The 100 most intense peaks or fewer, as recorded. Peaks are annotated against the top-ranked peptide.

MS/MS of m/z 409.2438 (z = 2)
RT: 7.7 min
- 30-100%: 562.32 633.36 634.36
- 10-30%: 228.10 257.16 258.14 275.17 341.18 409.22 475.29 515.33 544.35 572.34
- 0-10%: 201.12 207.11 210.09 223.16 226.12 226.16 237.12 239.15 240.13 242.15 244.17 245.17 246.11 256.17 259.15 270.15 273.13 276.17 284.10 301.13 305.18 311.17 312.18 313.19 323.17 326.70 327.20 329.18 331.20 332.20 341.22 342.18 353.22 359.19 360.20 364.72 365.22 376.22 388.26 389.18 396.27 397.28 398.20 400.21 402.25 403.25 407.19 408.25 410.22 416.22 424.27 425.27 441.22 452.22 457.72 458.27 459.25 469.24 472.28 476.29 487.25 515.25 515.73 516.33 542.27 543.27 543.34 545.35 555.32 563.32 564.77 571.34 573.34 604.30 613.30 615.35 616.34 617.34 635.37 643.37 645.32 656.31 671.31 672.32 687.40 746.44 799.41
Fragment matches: 201.12 [internal SL] | 228.10 [internal ASS-H2O] | 242.15 [internal LQ] | 246.11 [internal ASS] | 256.17 [b3] | 257.16 [y2-H2O] | 258.14 [y2-NH3] | 259.15 [y2-NH3 M+1] | 275.17 [y2] | 276.17 [y2 M+1] | 311.17 [internal SLQ-H2O] | 329.18 [internal SLQ] | 359.19 [internal LASS] | 360.20 [internal LASS M+1] | 364.72 [y7-H2O^2] | 365.22 [y7-H2O^2 M+1] | 388.26 [y3] | 416.22 [internal SSLQ] | 458.27 [y4-NH3] | 475.29 [y4] | 476.29 [y4 M+1] | 562.32 [y5] | 563.32 [y5 M+1] | 615.35 [y6-H2O] | 633.36 [y6] | 634.36 [y6 M+1] | 635.37 [y6 M+2] | 746.44 [y7]
Peptide candidates:
1. ALASSLQK (prob. 99%)
PTMs: none
Chemical formula: C35H64N10O12
Cleavages seen: 6 of 7
Termini: one end was not made by the enzyme
Order taken from the database: Q7-K8

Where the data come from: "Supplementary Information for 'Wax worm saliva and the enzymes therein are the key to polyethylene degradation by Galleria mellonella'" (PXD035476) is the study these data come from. The analysed material came from Galleria mellonella. Experimental condition: material: saliva; time: larva; medium: beeswax. The digest was prepared with trypsin. Recorded on Q Exactive HF.